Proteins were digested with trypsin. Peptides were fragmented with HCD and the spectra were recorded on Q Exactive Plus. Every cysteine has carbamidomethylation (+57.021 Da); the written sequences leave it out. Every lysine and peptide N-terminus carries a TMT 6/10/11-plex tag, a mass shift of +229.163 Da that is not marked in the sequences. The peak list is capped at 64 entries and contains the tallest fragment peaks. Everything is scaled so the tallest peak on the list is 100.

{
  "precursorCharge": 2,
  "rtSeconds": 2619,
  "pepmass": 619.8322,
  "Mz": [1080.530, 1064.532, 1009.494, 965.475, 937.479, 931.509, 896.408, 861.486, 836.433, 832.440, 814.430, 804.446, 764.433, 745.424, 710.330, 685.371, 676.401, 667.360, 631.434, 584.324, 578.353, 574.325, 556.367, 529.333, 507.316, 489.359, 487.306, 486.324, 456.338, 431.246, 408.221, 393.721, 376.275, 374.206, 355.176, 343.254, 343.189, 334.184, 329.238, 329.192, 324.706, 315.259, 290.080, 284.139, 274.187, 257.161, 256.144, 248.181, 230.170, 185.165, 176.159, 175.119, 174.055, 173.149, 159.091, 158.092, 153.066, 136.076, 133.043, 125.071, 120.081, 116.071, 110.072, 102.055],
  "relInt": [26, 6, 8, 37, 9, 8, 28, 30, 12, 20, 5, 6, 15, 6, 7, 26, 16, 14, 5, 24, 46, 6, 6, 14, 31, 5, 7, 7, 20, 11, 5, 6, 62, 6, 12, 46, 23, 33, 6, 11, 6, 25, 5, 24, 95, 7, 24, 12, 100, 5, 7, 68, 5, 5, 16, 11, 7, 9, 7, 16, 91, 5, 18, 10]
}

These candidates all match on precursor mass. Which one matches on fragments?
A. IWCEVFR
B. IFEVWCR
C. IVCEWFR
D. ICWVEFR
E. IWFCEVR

E (IWFCEVR).

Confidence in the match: almost certain
Peaks accounted for:
whole tag	230.170
y2	274.187
F immonium	120.081
y1	175.119
b1	343.254
b5	965.475
y6	896.408
a1	315.259
W immonium	159.091
b3	676.401
b2	529.333
b4	836.433
y1-NH3	158.092
E immonium	102.055
a5	937.479
y5	710.330
y2-NH3	257.161
C(cam) immonium	133.043